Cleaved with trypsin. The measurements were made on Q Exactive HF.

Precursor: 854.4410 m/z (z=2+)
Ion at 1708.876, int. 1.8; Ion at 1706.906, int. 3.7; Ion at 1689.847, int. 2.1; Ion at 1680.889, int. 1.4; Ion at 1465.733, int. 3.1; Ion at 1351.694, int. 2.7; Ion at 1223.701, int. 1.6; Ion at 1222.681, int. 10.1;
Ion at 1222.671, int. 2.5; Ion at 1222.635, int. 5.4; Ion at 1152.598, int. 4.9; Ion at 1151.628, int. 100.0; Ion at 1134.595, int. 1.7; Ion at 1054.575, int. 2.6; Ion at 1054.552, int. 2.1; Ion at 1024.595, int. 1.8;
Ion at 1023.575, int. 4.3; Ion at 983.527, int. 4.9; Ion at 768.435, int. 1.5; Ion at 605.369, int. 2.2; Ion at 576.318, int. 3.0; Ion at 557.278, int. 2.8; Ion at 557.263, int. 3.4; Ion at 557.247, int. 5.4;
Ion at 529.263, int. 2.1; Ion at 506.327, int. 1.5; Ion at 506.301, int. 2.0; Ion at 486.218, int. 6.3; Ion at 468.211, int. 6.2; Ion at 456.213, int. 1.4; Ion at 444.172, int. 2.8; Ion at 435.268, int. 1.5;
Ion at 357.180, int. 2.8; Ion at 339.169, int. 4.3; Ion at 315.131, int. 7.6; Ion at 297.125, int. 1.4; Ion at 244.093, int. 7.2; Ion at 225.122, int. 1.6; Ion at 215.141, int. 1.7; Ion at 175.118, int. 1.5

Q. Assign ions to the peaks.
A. 1151.628 (y(10)); 315.131 (int NEA); 244.093 (int NE); 486.218 (b(4)); 468.211 (b(4)-H2O); 983.527 (y(8)); 339.169 (b(3)-H2O); 557.263 (b(5)); 1465.733 (y(13)); 576.318 (y(10)(2+)); 357.180 (b(3)); 1351.694 (y(12)); 1054.575 (y(9)); 1222.671 (y(11)); 605.369 (y(5)); 529.263 (a(5)); 506.301 (y(4)); 215.141 (a(2)); 1134.595 (y(10)-NH3); 225.122 (b(2)-H2O); 768.435 (y(6)); 435.268 (y(3)); 175.118 (y(1))

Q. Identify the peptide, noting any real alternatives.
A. {"EINEAPAQSYVAFLR": "99%"}